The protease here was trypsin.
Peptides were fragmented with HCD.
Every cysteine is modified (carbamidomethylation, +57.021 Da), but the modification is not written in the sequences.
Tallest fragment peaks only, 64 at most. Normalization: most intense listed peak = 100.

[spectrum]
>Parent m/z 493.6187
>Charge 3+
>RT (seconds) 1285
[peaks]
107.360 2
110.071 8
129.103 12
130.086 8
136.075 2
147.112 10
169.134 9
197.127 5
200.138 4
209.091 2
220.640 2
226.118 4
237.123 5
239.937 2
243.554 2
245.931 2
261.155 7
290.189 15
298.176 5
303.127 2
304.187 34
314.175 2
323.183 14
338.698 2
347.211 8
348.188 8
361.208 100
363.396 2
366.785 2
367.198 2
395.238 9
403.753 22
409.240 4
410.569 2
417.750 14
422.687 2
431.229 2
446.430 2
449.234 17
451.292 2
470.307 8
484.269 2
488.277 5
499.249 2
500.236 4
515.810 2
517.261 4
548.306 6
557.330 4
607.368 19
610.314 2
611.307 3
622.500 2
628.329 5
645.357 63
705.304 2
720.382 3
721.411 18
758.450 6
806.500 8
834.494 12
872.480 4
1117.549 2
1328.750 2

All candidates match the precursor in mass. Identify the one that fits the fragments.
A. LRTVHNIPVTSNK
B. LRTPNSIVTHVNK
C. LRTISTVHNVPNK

Result: A, LRTVHNIPVTSNK.

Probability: 0.99
Peak labels:
| m/z | ion |
|---|---|
| 110.071 | imm H |
| 129.103 | y1-H2O |
| 130.086 | y1-NH3 |
| 147.112 | y1 |
| 169.134 | int(PV-CO) |
| 197.127 | int(PV) |
| 261.155 | y2 |
| 298.176 | int(PVT) |
| 303.127 | int(TSN) |
| 304.187 | b5²⁺ |
| 314.175 | y6-H2O²⁺ |
| 323.183 | y6²⁺ |
| 348.188 | y3 |
| 361.208 | b6²⁺ |
| 409.240 | b7-NH3²⁺ |
| 417.750 | b7²⁺ |
| 431.229 | y4-H2O |
| 449.234 | y4 |
| 470.307 | b4 |
| 499.249 | int(PVTSN) |
| 515.810 | b9²⁺ |
| 548.306 | y5 |
| 557.330 | b10-H2O²⁺ |
| 607.368 | b5 |
| 628.329 | y6-NH3 |
| 645.357 | y6 |
| 721.411 | b6 |
| 806.500 | a7 |
| 834.494 | b7 |
| 872.480 | y8 |